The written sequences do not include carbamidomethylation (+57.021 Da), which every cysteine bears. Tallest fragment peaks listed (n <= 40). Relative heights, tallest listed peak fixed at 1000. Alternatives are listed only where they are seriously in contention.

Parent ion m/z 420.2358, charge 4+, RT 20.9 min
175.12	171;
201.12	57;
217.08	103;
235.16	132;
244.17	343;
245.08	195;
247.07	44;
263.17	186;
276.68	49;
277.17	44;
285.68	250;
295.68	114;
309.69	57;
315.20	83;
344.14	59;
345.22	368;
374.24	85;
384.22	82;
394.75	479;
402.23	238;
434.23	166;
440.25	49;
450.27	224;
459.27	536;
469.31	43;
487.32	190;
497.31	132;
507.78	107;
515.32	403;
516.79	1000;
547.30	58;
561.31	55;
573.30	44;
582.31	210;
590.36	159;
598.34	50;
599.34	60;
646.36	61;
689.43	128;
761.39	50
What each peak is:
516.79: y9^2+
459.27: y8^2+
394.75: y7^2+
515.32: b5
345.22: y6^2+
244.17: internal K[+28.0313]S
402.23: b4
450.27: y8-H2O^2+
582.31: y10^2+
245.08: internal DE
487.32: a5
175.12: y1
434.23: y4
590.36: y5
497.31: b5-H2O
689.43: y6
295.68: y5^2+
507.78: y9-H2O^2+
217.08: internal DE-CO
374.24: a4
315.20: b3
384.22: b4-H2O
646.36: b6
344.14: internal DEV
201.12: internal SL
761.39: b7
247.07: internal MD
573.30: y10-H2O^2+
Interpretation: GTK[+28.0313]SLMDEVVK[+28.0313]ATSR, good
Modified residues: dimethylation on K3 and dimethylation on K11
Chemical formula: C71H128N20O24S
Calculated mass: 1676.9131 Da
Precursor error: +0.6 ppm
Intensity explained: 85%
Cleavages seen: 10 of 14
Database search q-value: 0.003
Protein match: Phosphoglycerate kinase 1 (Pgk1, P09411)
Residues whose order the peaks leave open: G1-K3, A12-S14

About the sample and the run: Species: Mus musculus. Method study using machine learning to classify true peptide chromatographic peaks versus noise in LC-MS/MS data. Tryptic digests of a single mouse liver were analysed unlabelled for algorithm training and evaluation, and as a 1:1 mixture of light and heavy dimethyl-labelled peptides for a quantitative test. Recorded for this sample: strain: C57BL/6; material: liver; health: healthy adult male; extract: tryptic and Lys-C peptides; mix: light and heavy dimethyl-labelled liver digest 1:1. Digestion was done with trypsin. Instrument: Q Exactive.